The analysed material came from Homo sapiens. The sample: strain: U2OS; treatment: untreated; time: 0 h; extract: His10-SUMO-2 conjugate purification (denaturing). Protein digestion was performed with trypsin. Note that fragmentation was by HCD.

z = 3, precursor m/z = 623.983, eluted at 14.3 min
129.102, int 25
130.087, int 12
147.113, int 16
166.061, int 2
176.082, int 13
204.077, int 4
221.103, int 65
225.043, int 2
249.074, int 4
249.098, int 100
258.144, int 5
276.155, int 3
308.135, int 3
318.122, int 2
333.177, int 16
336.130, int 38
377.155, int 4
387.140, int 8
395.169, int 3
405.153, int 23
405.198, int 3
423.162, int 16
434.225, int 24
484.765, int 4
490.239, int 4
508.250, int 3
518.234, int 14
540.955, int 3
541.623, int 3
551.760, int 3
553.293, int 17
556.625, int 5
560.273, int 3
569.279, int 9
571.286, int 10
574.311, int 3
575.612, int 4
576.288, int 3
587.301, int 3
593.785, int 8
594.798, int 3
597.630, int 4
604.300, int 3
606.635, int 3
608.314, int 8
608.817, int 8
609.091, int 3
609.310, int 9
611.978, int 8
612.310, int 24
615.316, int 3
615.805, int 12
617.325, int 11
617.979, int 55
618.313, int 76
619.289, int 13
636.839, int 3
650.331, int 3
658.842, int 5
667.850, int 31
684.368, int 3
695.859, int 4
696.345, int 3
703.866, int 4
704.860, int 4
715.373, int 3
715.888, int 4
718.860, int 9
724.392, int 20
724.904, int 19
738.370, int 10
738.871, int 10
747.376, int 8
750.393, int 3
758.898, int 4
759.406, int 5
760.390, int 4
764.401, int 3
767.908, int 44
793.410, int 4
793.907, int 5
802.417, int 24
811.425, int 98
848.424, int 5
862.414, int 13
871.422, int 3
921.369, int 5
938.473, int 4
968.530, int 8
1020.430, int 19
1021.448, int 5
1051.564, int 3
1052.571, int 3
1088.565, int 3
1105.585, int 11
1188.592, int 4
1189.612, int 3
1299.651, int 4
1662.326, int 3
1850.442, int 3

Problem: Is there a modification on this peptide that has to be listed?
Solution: Yep: cyclisation to pyroglutamate on the N-terminus.

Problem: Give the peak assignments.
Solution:
147.11	y1
276.16	y2
333.18	y3
434.23	y4
571.29	y5
684.37	y6
968.53	y8
484.77	y8 2+
1105.59	y9
553.29	y9 2+
617.33	y10 2+
667.85	y11 2+
724.39	y12 2+
767.91	y13 2+
811.43	y14 2+
249.10	b2
336.13	b3
423.16	b4
593.79	b10 2+
1299.65	b11
650.33	b11 2+
718.86	b12 2+
862.41	b15 2+
129.10	y1-H2O
130.09	y1-NH3
258.14	y2-H2O
1088.57	y9-NH3
608.31	y10-H2O 2+
608.82	y10-NH3 2+
658.84	y11-H2O 2+
758.90	y13-H2O 2+
802.42	y14-H2O 2+
318.12	b3-H2O
405.15	b4-H2O
518.23	b5-H2O
619.29	b6-H2O
221.10	a2
308.14	a3
395.17	a4
617.98	p-H2O 3+
618.31	p-H2O 3+ isotope
759.41	y13-H2O 2+ isotope

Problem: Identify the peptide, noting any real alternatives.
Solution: (-17.03)-QHSSLTQHQRIHTGEK 99%

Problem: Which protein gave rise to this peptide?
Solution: Zinc finger protein 397 (ZNF397, Q8NF99), residues 296 to 311.